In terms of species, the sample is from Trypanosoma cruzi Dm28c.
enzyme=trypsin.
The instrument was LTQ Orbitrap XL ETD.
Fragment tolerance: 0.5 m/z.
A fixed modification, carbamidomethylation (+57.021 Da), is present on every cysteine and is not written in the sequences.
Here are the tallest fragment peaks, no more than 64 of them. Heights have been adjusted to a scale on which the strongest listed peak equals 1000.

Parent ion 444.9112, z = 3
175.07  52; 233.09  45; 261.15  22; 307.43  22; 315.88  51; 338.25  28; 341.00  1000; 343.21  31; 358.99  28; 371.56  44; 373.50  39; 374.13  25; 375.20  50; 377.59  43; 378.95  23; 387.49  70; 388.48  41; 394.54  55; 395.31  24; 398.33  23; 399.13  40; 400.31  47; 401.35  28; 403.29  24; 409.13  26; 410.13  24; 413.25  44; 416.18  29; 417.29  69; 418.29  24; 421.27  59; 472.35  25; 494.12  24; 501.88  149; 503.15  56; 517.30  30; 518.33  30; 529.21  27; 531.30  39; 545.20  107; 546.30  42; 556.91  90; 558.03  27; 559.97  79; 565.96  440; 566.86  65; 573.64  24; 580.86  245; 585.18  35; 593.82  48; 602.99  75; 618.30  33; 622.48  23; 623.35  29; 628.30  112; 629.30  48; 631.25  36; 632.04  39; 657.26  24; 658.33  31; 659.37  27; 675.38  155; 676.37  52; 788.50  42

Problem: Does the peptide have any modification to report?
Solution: Modifications to report: none.

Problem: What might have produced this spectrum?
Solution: AMKDVLGDKVEK
How sure: confident

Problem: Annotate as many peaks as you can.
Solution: 175.07 = a2, 375.20 = y3, 501.88 = y9++, 545.20 = b5, 546.30 = b5 isotope, 556.91 = y10-H2O++, 565.96 = y10++, 618.30 = y5, 675.38 = y6, 676.37 = y6 isotope, 788.50 = y7

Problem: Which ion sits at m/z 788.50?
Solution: m/z 788.50 is labelled y7, which refers to the last 7 residues (LGDKVEK), charge 1+.

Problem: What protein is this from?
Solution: Heat shock-like 85 kDa protein (P06660), residues 549 to 560 (not unique: other genes encoding it, 15).

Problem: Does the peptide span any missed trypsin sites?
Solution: Yes, 2; the enzyme did not cut after K3 and K9.

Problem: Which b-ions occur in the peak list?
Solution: b5.